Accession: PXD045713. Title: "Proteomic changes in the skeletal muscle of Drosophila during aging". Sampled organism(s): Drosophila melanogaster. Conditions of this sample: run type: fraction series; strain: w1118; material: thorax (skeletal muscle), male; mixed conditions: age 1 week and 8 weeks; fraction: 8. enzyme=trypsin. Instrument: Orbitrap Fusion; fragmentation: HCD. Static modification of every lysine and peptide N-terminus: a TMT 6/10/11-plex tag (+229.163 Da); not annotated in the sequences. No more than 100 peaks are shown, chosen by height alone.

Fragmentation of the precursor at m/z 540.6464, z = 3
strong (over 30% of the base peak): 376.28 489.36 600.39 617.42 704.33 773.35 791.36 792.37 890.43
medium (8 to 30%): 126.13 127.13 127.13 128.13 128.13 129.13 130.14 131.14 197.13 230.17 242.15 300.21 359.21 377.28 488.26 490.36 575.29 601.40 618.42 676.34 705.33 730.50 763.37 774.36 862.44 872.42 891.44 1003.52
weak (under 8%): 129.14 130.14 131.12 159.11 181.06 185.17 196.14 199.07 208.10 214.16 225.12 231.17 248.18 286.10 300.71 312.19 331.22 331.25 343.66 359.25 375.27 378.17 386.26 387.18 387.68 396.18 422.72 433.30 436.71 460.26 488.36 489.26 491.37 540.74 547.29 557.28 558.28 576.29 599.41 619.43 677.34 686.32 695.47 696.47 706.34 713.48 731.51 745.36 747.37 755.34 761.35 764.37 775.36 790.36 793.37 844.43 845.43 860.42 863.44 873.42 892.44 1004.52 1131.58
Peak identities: 376.28 [y1]; 489.36 [y2]; 617.42 [y3]; 730.50 [y4]; 359.21 [b1]; 488.26 [b2]; 575.29 [b3]; 704.33 [b4]; 791.36 [b5]; 890.43 [b6]; 1003.52 [b7]; 1131.58 [b8]; 359.25 [y1-NH3]; 599.41 [y3-H2O]; 600.39 [y3-NH3]; 713.48 [y4-NH3]; 557.28 [b3-H2O]; 686.32 [b4-H2O]; 773.35 [b5-H2O]; 872.42 [b6-H2O]; 331.22 [a1]; 460.26 [a2]; 547.29 [a3]; 676.34 [a4]; 763.37 [a5]; 862.44 [a6]; 214.16 [int(LQ-CO)]; 242.15 [int(LQ)]; 230.17 [cleaved tag]; 126.13 [tag reporter]; 127.13 [tag reporter]; 127.13 [tag reporter]; 128.13 [tag reporter]; 128.13 [tag reporter]; 129.13 [tag reporter]; 129.14 [tag reporter]; 130.14 [tag reporter]; 130.14 [tag reporter]; 131.14 [tag reporter]; 231.17 [cleaved tag isotope]; 377.28 [y1 isotope]; 489.26 [b2 isotope]; 490.36 [y2 isotope]; 491.37 [y2 2nd isotope]; 558.28 [b3-H2O isotope]; 576.29 [b3 isotope]; 601.40 [y3-NH3 isotope]; 618.42 [y3 isotope]; 619.43 [y3 2nd isotope]; 677.34 [a4 isotope]; 705.33 [b4 isotope]; 706.34 [b4 2nd isotope]; 731.51 [y4 isotope]; 764.37 [a5 isotope]; 774.36 [b5-H2O isotope]; 775.36 [b5-H2O 2nd isotope]; 792.37 [b5 isotope]; 793.37 [b5 2nd isotope]; 863.44 [a6 isotope]; 873.42 [b6-H2O isotope]; 891.44 [b6 isotope]; 892.44 [b6 2nd isotope]; 1004.52 [b7 isotope]
Leading candidate: EESESVLQLK
Confidence in the match: 99%
Modifications: only the fixed ones
Formula: C65[13C]8H124N14[15N]2O24
Monoisotopic mass: 1618.9183 Da
Matched intensity: 90%
Bond coverage: 9 of 9
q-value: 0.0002
Observed mass: 1618.917 Da